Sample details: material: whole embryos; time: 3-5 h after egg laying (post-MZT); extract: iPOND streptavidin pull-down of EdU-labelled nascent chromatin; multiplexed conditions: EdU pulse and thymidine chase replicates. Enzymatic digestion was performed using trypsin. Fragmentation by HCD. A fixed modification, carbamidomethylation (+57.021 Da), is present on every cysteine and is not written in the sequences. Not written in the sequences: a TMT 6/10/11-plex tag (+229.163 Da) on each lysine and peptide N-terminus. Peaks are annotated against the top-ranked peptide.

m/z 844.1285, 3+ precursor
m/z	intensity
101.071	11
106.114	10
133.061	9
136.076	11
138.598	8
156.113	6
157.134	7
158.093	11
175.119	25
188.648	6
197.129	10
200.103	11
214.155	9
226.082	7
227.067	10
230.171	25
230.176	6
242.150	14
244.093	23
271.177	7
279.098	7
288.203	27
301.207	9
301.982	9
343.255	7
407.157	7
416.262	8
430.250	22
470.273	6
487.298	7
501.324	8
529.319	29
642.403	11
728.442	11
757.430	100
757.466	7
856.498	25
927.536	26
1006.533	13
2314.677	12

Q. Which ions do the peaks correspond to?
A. y1 175.119 | y2 288.203 | y3 416.262 | y4 487.298 | y6 728.442 | y8 1006.533 | b1 301.207 | b2 430.250 | b3 529.319 | b4 642.403 | b5 757.430 | b6 856.498 | b7 927.536 | y1-NH3 158.093 | y2-NH3 271.177 | y4-NH3 470.273 | a3 501.324 | int. AQ 200.103 | int. LQ-CO 214.155 | int. LQ 242.150 | int. QD 244.093 | int. YD 279.098 | int. YDQ 407.157 | imm. Q 101.071 | imm. Y 136.076 | intact tag 230.171

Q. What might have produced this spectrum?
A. AEVLDVALQDQIYDQLAQLR
Reliability: 0.99

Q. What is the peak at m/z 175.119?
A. The peak at m/z 175.119 is y1: the last residue (R), charge 1+.